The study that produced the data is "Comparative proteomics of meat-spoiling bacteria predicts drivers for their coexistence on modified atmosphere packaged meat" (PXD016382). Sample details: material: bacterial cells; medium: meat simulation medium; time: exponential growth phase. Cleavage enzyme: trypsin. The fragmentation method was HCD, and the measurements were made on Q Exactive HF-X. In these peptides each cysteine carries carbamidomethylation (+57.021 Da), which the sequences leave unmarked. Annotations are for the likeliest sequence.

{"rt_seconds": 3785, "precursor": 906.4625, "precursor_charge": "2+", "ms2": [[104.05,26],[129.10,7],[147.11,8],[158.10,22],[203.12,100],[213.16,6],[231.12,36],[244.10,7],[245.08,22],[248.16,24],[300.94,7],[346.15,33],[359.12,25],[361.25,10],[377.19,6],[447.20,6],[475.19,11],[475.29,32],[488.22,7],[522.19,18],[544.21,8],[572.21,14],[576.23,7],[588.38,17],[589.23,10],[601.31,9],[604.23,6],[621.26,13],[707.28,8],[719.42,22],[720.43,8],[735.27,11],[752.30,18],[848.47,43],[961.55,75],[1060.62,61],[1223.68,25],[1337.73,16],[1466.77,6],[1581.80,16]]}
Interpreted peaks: {"y1": 147.11, "y2": 248.16, "y3": 361.25, "y4": 475.29, "y5": 588.38, "y6": 719.42, "y7": 848.47, "y8": 961.55, "y9": 1060.62, "y10": 1223.68, "y11": 1337.73, "y12": 1466.77, "y13": 1581.80, "b2": 231.12, "b3": 346.15, "b4": 475.19, "b5": 589.23, "b6": 752.30, "y1-H2O": 129.10, "b5-NH3": 572.21, "b6-NH3": 735.27, "a2": 203.12, "a4": 447.20, "VI internal": 213.16, "EN internal": 244.10, "DE internal": 245.08, "DEN internal": 359.12, "NYV internal": 377.19, "EMLN internal": 488.22, "DENY internal": 522.19, "imm. M": 104.05}
Peptide candidates:
- MVDENYVIEMLNITK (99%)
Modified residues: none
Formula: C79H130N18O26S2
Calculated monoisotopic mass: 1810.8845 Da
Precursor mass error: +14.3 ppm
Share of listed intensity explained: 89%
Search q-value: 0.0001
Protein's organism: Carnobacterium maltaromaticum
Order not shown by the fragments: M1-V2